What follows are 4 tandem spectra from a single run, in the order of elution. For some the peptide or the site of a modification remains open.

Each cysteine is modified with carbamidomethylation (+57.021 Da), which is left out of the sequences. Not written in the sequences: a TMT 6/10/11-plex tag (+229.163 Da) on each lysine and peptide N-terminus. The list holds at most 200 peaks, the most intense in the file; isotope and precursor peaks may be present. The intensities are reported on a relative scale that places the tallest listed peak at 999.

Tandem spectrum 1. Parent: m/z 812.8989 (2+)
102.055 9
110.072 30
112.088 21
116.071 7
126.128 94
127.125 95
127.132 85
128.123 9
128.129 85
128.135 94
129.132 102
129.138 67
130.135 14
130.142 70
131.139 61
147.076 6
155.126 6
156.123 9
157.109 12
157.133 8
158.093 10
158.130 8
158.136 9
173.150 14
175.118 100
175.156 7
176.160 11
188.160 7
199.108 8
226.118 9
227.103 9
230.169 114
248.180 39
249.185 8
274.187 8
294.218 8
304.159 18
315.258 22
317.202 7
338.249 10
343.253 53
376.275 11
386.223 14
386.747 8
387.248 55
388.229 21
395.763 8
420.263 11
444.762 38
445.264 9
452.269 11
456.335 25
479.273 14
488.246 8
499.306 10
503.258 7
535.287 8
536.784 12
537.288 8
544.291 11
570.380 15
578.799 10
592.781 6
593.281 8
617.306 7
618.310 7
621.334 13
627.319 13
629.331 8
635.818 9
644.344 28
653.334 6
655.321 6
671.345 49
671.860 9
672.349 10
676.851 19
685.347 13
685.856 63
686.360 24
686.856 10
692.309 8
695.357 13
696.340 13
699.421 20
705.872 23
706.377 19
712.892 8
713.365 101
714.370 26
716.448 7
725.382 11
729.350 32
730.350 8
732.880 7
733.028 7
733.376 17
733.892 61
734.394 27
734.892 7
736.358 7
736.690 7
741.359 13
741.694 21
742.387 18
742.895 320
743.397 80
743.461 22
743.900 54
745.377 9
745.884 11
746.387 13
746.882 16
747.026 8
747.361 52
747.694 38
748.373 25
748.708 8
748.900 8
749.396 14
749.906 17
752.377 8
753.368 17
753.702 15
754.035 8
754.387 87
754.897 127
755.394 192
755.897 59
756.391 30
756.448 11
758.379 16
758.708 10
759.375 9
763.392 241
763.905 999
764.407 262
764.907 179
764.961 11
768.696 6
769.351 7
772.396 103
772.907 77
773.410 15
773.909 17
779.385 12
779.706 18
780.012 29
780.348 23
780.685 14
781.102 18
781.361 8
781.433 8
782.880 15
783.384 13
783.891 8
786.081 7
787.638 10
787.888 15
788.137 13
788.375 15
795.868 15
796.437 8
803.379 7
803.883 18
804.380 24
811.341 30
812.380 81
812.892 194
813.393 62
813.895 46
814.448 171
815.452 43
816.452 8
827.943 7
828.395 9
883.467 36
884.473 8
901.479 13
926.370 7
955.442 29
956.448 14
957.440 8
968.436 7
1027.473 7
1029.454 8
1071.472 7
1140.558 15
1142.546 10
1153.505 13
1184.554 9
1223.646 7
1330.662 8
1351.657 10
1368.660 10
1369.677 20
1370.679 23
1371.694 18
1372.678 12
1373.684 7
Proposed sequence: LINEDS[+79.9663]PSRER (prob. 0.95)
Mods: phosphorylation on S6
Residues the ladder does not order: D5-S6, P7-R9
Assigned peaks: 763.91 = prec-H3PO4 2+, 764.41 = prec-H3PO4 2+ isotope, 812.89 = prec 2+, 764.91 = prec-H3PO4 2+ 2nd isotope, 230.17 = tag ion, 129.13 = reporter ion, 713.37 = y6-H3PO4, 175.12 = y1, 127.13 = reporter ion, 126.13 = reporter ion, 128.14 = reporter ion, 128.13 = reporter ion, 127.13 = reporter ion, 130.14 = reporter ion, 129.14 = reporter ion, 813.39 = prec 2+ isotope, 131.14 = reporter ion, 343.25 = b1, 813.90 = prec 2+ 2nd isotope, 883.47 = b6-H3PO4, 644.34 = y5, 714.37 = y6-H3PO4 isotope, 456.34 = b2, 804.38 = prec-NH3 2+, 315.26 = a1, 112.09 = immonium R-NH3, 699.42 = b4, 676.85 = b10-H3PO4 2+, 803.88 = prec-H2O 2+, 304.16 = y2, 570.38 = b3, 130.14 = reporter ion, 627.32 = y5-NH3, 157.11 = y1-H2O, 158.09 = y1-NH3, 102.06 = immonium E, 828.40 = y7-H3PO4, 1184.55 = y10-H3PO4, 128.12 = reporter ion, 884.47 = b6-H3PO4 isotope, 796.44 = b5-H2O, 593.28 = y10-H3PO4 2+ isotope, 1223.65 = b9-H3PO4, 926.37 = y7, 1071.47 = y9-H3PO4, 592.78 = y10-H3PO4 2+

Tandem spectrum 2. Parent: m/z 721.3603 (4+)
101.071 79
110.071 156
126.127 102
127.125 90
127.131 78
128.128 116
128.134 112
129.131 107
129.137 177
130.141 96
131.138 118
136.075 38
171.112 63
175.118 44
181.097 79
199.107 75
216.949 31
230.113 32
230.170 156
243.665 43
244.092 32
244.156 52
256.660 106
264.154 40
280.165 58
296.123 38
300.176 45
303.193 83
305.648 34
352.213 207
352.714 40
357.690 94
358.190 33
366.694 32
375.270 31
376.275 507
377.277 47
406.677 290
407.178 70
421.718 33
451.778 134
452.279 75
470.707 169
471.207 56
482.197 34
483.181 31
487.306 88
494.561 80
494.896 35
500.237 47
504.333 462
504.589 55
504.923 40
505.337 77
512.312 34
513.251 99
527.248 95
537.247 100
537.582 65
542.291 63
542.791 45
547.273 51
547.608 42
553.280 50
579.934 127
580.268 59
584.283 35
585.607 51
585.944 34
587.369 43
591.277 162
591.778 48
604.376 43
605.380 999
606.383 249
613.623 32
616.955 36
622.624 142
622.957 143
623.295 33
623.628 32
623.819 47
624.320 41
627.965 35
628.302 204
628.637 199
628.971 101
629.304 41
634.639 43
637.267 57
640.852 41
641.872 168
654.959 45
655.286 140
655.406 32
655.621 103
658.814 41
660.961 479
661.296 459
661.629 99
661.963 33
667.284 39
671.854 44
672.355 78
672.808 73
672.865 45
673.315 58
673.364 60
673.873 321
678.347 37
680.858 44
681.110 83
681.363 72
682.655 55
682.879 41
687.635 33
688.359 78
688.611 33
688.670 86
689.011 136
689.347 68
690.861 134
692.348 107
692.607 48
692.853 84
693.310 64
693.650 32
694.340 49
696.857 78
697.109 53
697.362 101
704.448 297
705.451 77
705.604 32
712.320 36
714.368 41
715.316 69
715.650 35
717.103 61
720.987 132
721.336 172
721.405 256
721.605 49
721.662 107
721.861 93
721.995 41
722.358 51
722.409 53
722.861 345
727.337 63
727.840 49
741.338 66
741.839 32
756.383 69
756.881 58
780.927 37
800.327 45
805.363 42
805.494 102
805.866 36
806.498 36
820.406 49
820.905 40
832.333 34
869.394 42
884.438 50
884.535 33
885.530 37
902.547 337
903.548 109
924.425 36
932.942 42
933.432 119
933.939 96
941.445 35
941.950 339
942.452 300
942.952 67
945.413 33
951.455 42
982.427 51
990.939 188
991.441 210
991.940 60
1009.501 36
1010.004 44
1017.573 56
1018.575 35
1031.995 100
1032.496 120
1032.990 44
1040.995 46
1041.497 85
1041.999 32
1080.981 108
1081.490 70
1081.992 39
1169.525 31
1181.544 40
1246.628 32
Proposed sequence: RGS[+79.9663]SDQIQYHQQQDPTVTQK (prob. 0.80); else RGSS[+79.9663]DQIQYHQQQDPTVTQK (prob. 0.15)
Assigned peaks for the first candidate: 605.38 = y3, 376.28 = y1, 660.96 = b14 3+, 504.33 = y2, 661.30 = b14 3+ isotope, 941.95 = b14-H3PO4 2+, 902.55 = y6, 942.45 = b14-H3PO4 2+ isotope, 704.45 = y4, 406.68 = b5 2+, 606.38 = y3 isotope, 991.44 = b14 2+ isotope, 990.94 = b14 2+, 129.14 = reporter ion, 470.71 = b6 2+, 591.28 = b8 2+, 230.17 = tag ion, 110.07 = immonium H, 622.96 = b13 3+ isotope, 622.62 = b13 3+, 451.78 = y6 2+, 579.93 = b12 3+, 933.43 = b13 2+, 131.14 = reporter ion, 128.13 = reporter ion, 128.13 = reporter ion, 903.55 = y6 isotope, 1080.98 = b16-H2O 2+, 692.35 = b10-H3PO4 2+, 129.13 = reporter ion, 256.66 = b3-H3PO4 2+, 805.49 = y5, 126.13 = reporter ion, 697.36 = prec-H3PO4 4+ 2nd isotope, 537.25 = b11 3+, 661.63 = b14 3+ 2nd isotope, 130.14 = reporter ion, 933.94 = b13 2+ isotope, 527.25 = b7 2+, 357.69 = b5-H3PO4 2+, 127.13 = reporter ion, 487.31 = y2-NH3, 1041.50 = b16-H3PO4 2+ isotope, 692.85 = b10-H3PO4 2+ isotope, 303.19 = y3 2+, 494.56 = b10 3+, 181.10 = int(PT-H2O), 101.07 = immonium Q, 127.13 = reporter ion, 696.86 = prec-H3PO4 4+, 705.45 = y4 isotope, 505.34 = y2 isotope, 452.28 = y6 2+ isotope, 199.11 = int(PT), 672.81 = b9 2+, 1081.49 = b16-H2O 2+ isotope, 407.18 = b5 2+ isotope, 756.38 = b11-H3PO4 2+, 942.95 = b14-H3PO4 2+ 2nd isotope, 741.34 = b10 2+, 537.58 = b11 3+ isotope, 693.31 = b15 3+, 171.11 = int(PT-CO), 542.29 = b8-H3PO4 2+, 717.10 = prec-NH3 4+, 991.94 = b14 2+ 2nd isotope, 580.27 = b12 3+ isotope, 673.32 = b9 2+ isotope, 756.88 = b11-H3PO4 2+ isotope, 471.21 = b6 2+ isotope, 1017.57 = y7, 697.11 = prec-H3PO4 4+ isotope, 244.16 = y2-NH3 2+, 982.43 = b14-NH3 2+, 884.44 = b13-H3PO4 2+, 820.41 = b12-H3PO4 2+, 591.78 = b8 2+ isotope, 377.28 = y1 isotope, 623.82 = b9-H3PO4 2+, 1041.00 = b16-H3PO4 2+, 542.79 = b8-H3PO4 2+ isotope, 300.18 = b4-H3PO4 2+, 587.37 = y3-H2O, 805.36 = b11 2+, 869.39 = b12 2+, 624.32 = b9-H3PO4 2+ isotope, 714.37 = b5-H3PO4, 820.91 = b12-H3PO4 2+ isotope, 1181.54 = b8, 1081.99 = b16-H2O 2+ 2nd isotope, 136.08 = immonium Y, 885.53 = y6-H2O isotope, 806.50 = y5 isotope, 805.87 = b11 2+ isotope, 924.43 = b13-H2O 2+, 1018.58 = y7 isotope, 494.90 = b10 3+ isotope, 512.31 = b3-H3PO4, 305.65 = b3 2+, 421.72 = b6-H3PO4 2+, 358.19 = b5-H3PO4 2+ isotope, 623.30 = b13 3+ 2nd isotope, 661.96 = b14 3+ 3rd isotope, 884.54 = y6-H2O, 230.11 = int(TQ), 1246.63 = b9-H3PO4, 693.65 = b15 3+ isotope, 623.63 = b13 3+ 3rd isotope, 244.09 = int(DQ), 741.84 = b10 2+ isotope, 1042.00 = b16-H3PO4 2+ 2nd isotope

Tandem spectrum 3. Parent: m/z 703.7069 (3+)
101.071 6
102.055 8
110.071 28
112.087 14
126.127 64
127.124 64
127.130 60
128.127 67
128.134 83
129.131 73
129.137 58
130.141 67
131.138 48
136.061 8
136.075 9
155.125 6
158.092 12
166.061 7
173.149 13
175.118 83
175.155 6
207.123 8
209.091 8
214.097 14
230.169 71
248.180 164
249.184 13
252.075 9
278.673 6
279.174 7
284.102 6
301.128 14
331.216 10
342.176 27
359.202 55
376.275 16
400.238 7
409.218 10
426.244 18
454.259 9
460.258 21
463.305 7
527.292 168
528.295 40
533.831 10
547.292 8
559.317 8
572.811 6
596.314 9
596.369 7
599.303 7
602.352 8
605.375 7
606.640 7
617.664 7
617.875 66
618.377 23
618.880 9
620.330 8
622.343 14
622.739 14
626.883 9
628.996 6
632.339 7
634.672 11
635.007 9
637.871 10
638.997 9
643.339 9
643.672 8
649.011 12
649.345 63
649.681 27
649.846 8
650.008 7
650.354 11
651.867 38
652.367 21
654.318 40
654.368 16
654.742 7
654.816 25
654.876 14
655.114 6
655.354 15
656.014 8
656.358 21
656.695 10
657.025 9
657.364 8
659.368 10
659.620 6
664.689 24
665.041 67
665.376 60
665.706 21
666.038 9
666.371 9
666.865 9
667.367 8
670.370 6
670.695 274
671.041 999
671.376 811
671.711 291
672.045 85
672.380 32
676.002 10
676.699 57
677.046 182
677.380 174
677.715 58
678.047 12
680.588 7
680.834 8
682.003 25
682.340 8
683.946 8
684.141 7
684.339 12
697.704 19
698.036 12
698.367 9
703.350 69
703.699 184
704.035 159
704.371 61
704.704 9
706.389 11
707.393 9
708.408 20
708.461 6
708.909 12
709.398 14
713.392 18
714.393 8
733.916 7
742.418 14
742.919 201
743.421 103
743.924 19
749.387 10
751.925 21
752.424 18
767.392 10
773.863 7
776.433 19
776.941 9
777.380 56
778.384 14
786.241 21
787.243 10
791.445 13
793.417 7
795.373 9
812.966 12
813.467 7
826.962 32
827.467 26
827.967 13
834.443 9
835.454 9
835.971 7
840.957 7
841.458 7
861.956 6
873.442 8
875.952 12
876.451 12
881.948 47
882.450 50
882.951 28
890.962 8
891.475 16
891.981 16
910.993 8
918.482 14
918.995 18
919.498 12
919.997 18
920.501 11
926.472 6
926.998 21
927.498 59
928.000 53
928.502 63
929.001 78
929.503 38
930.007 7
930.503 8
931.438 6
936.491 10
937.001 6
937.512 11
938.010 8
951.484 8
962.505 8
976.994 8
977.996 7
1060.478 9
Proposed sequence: TESTEPAKLS[+79.9663]PAPSR (prob. 0.99)
Mods: phosphorylation on S10
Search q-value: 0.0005
Residues the ladder does not order: T4-E5, P6-K8, P11-A12, P13-S14
Assigned peaks: 671.04 = prec-H3PO4 3+, 671.38 = prec-H3PO4 3+ isotope, 671.71 = prec-H3PO4 3+ 2nd isotope, 742.92 = b10-H3PO4 2+, 703.70 = prec 3+, 527.29 = y5, 704.04 = prec 3+ isotope, 743.42 = b10-H3PO4 2+ isotope, 672.05 = prec-H3PO4 3+ 3rd isotope, 128.13 = reporter ion, 175.12 = y1, 129.13 = reporter ion, 230.17 = tag ion, 130.14 = reporter ion, 128.13 = reporter ion, 617.88 = y10-H3PO4 2+, 126.13 = reporter ion, 127.12 = reporter ion, 704.37 = prec 3+ 2nd isotope, 127.13 = reporter ion, 129.14 = reporter ion, 777.38 = b5, 359.20 = y3, 131.14 = reporter ion, 528.30 = y5 isotope, 651.87 = b8 2+, 826.96 = b12-H3PO4 2+, 342.18 = y3-NH3, 827.47 = b12-H3PO4 2+ isotope, 618.38 = y10-H3PO4 2+ isotope, 652.37 = b8 2+ isotope, 460.26 = b2, 708.41 = b9 2+, 743.92 = b10-H3PO4 2+ 2nd isotope, 776.43 = y13-H3PO4 2+, 697.70 = prec-H2O 3+, 709.40 = y7-H3PO4, 778.38 = b5 isotope, 112.09 = immonium R-NH3, 791.45 = b11-H3PO4 2+, 827.97 = b12-H3PO4 2+ 2nd isotope, 876.45 = b12 2+ isotope, 875.95 = b12 2+, 708.91 = b9 2+ isotope, 158.09 = y1-NH3, 698.04 = prec-H2O 3+ isotope, 331.22 = b1, 749.39 = a5, 533.83 = y8-H3PO4 2+, 618.88 = y10-H3PO4 2+ 2nd isotope, 776.94 = y13-H3PO4 2+ isotope, 704.70 = prec 3+ 3rd isotope, 596.31 = y6-H3PO4, 666.87 = y10 2+, 698.37 = prec-H2O 3+ 2nd isotope, 667.37 = y10 2+ isotope, 547.29 = b3, 102.06 = immonium E, 840.96 = y14-H3PO4 2+, 841.46 = y14-H3PO4 2+ isotope

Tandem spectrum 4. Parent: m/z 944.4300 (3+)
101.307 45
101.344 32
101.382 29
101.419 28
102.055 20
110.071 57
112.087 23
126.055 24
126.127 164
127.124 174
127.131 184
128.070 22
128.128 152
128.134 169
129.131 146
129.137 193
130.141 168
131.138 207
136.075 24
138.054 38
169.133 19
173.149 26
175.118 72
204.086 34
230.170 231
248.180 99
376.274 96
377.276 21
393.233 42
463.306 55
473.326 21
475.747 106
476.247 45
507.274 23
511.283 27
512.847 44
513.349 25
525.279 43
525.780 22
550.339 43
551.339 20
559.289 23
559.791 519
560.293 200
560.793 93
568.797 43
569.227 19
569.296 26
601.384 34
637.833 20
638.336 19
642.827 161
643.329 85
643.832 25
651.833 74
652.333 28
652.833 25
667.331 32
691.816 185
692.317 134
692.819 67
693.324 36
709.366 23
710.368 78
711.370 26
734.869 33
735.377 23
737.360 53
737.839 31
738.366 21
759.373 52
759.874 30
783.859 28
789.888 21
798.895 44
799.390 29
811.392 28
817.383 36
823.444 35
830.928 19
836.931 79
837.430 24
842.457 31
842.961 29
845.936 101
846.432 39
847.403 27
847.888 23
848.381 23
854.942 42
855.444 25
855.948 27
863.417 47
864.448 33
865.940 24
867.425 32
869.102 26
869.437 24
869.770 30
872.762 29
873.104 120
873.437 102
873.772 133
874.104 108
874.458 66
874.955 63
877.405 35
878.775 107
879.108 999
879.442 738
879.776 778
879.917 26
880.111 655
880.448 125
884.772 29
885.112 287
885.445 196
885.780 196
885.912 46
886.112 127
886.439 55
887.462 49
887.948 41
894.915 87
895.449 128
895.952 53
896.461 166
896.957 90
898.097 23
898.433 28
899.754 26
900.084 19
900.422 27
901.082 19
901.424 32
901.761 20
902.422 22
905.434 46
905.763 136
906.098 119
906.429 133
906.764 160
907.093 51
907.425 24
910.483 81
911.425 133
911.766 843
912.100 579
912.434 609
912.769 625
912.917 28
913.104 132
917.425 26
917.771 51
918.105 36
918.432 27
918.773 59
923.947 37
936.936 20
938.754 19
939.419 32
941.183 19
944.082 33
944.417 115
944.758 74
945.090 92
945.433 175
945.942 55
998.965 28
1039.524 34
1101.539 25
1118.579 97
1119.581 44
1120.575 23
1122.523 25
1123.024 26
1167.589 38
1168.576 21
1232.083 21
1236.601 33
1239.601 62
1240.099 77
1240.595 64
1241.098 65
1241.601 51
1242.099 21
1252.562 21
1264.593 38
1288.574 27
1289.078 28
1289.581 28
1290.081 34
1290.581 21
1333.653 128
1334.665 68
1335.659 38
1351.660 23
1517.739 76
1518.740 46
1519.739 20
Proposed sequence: YNTEGRVS[+79.9663]PSPS[+79.9663]QESLCSSK (prob. 0.50); else YNTEGRVS[+79.9663]PS[+79.9663]PSQESLCSSK (prob. 0.45)
Assigned peaks for the first candidate: 911.77 = prec-H3PO4 3+, 912.77 = prec-H3PO4 3+ 3rd isotope, 912.43 = prec-H3PO4 3+ 2nd isotope, 912.10 = prec-H3PO4 3+ isotope, 559.79 = b8-H3PO4 2+, 230.17 = tag ion, 131.14 = reporter ion, 560.29 = b8-H3PO4 2+ isotope, 129.14 = reporter ion, 691.82 = b10-H2O 2+, 127.13 = reporter ion, 127.12 = reporter ion, 128.13 = reporter ion, 130.14 = reporter ion, 126.13 = reporter ion, 128.13 = reporter ion, 129.13 = reporter ion, 692.32 = b10-H2O 2+ isotope, 1333.65 = y10-H3PO4, 475.75 = b6 2+, 1118.58 = b8-H3PO4, 376.27 = y1, 560.79 = b8-H3PO4 2+ 2nd isotope, 910.48 = y6, 710.37 = y4, 1517.74 = y12-H3PO4, 651.83 = b10-H3PO4 2+, 1334.67 = y10-H3PO4 isotope, 692.82 = b10-H2O 2+ 2nd isotope, 463.31 = y2, 737.36 = b4, 759.37 = y12-H3PO4 2+, 1518.74 = y12-H3PO4 isotope, 476.25 = b6 2+ isotope, 1119.58 = b8-H3PO4 isotope, 525.28 = b7 2+, 550.34 = y3, 393.23 = b1, 1335.66 = y10-H3PO4 2nd isotope, 1167.59 = y8, 693.32 = b10-H2O 2+ 3rd isotope, 823.44 = y5, 1039.52 = y7, 1236.60 = y9-H3PO4, 667.33 = y10-H3PO4 2+, 759.87 = y12-H3PO4 2+ isotope, 783.86 = b12-H3PO4 2+, 652.33 = b10-H3PO4 2+ isotope, 998.97 = y16-H3PO4 2+, 711.37 = y4 isotope, 652.83 = b10-H3PO4 2+ 2nd isotope, 136.08 = immonium Y, 847.89 = b13-H3PO4 2+, 112.09 = immonium R-NH3, 507.27 = b2, 709.37 = a4, 525.78 = b7 2+ isotope, 377.28 = y1 isotope, 738.37 = b4 isotope, 102.06 = immonium E, 1519.74 = y12-H3PO4 2nd isotope, 551.34 = y3 isotope, 938.75 = prec-NH3 3+

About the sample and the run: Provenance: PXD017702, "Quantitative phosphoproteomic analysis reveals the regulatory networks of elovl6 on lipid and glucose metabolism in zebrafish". Taxonomy: Danio rerio. Sample conditions: material: liver; extract: IMAC phosphopeptide enrichment; tmt mix: wild type and elovl6 knockout livers. The digest was prepared with trypsin. Which instrument and fragmentation? Q Exactive Plus and HCD.